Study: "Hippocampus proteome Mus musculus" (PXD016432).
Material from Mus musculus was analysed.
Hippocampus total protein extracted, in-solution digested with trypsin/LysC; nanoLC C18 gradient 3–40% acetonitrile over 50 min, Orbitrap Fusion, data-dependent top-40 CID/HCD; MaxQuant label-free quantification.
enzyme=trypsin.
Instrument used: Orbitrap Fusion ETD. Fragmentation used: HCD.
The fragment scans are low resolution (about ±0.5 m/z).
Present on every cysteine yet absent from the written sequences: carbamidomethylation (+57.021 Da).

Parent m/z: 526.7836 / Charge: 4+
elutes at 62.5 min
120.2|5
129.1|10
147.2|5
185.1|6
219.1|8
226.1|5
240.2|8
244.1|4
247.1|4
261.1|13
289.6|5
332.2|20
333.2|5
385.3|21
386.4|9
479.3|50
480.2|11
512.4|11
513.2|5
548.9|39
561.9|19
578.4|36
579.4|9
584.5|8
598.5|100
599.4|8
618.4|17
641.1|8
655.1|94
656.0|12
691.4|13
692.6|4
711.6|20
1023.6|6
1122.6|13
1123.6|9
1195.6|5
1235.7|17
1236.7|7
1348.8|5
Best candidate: MLQEDELRDAVLLVFANK
Match confidence: 0.90
Lower-ranked matches: -
PTMs: none | Calculated monoisotopic mass: 2103.1034 Da | Error: +0.9 ppm | Explained intensity: 29% | Measured neutral mass: 2103.105 Da | Stretches of unproven order: M1-L12
Matched peaks:
120.2|5 [Imm-F]
129.1|10 [y1-H2O]
147.2|5 [y1]
185.1|6 [?]
219.1|8 [?]
226.1|5 [?]
240.2|8 [y4++]
244.1|4 [y2-NH3]
247.1|4 [?]
261.1|13 [y2]
289.6|5 [y5++]
332.2|20 [y3]
333.2|5 [?]
385.3|21 [?]
386.4|9 [?]
479.3|50 [y4]
480.2|11 [y4 iso1]
512.4|11 [?]
513.2|5 [?]
548.9|39 [?]
561.9|19 [?]
578.4|36 [y5]
579.4|9 [y5 iso1]
584.5|8 [?]
598.5|100 [?]
599.4|8 [?]
618.4|17 [?]
641.1|8 [?]
655.1|94 [?]
656.0|12 [?]
691.4|13 [y6]
692.6|4 [y6 iso1]
711.6|20 [?]
1023.6|6 [?]
1122.6|13 [?]
1123.6|9 [?]
1195.6|5 [?]
1235.7|17 [?]
1236.7|7 [?]
1348.8|5 [?]